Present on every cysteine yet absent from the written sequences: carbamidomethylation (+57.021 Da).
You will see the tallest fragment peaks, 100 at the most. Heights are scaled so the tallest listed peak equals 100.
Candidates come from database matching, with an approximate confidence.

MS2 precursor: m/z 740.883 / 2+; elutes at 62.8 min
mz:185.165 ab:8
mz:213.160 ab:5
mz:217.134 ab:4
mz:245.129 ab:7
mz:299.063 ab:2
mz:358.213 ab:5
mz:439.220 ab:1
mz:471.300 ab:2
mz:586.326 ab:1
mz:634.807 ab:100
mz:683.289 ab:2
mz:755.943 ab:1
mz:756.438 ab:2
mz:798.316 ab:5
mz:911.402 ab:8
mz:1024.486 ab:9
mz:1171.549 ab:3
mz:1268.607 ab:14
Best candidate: LVPFLLDEDYEK
Certainty: 0.99
Other candidates: none in contention
Bond coverage: 7 of 11; Taxon: Homo sapiens
Annotation:
m/z 634.807: y10(2+)
m/z 1268.607: y10
m/z 1024.486: y8
m/z 911.402: y7
m/z 185.165: a2
m/z 245.129: int. PF
m/z 213.160: b2
m/z 798.316: y6
m/z 358.213: int. PFL
m/z 217.134: int. PF-CO
m/z 1171.549: y9
m/z 471.300: int. PFLL
m/z 683.289: y5
m/z 439.220: y3
m/z 586.326: int. PFLLD

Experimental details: Organism(s): Homo sapiens. Fragmentation method: HCD.